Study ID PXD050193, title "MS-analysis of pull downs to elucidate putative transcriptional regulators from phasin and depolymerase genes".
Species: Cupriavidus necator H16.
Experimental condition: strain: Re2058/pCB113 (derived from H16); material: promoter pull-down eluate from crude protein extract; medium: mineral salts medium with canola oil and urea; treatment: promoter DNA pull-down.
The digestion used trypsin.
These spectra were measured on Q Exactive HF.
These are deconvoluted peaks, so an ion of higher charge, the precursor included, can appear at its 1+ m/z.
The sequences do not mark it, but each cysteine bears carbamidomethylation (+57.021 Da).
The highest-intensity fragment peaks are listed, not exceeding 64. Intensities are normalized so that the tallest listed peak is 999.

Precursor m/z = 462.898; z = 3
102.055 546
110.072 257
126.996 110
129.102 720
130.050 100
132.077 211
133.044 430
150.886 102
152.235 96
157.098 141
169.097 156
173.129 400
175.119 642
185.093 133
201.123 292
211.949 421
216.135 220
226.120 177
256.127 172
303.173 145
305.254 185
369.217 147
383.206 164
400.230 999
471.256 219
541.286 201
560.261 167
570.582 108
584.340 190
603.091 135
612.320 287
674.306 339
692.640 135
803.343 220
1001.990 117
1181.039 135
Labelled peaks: immonium E (102.055), immonium C(cam) (133.044), y1 (175.119), b2 (216.135), internal SPA (256.127), y2 (303.173), y3-NH3 (383.206), y3 (400.230), b5 (471.256), y4 (560.261), b6 (584.340), y5 (674.306), y6 (803.343)
Best candidate: SKSPALENCPQR [0.99]
Mods: only the fixed ones; Elemental formula: C56H95N19O20S; Calculated mass: 1385.6721 Da; Intensity explained: 48%; Backbone bonds with an ion: 8 of 11; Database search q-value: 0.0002; From protein: Small ribosomal subunit protein uS12 (rpsL, Q0K609)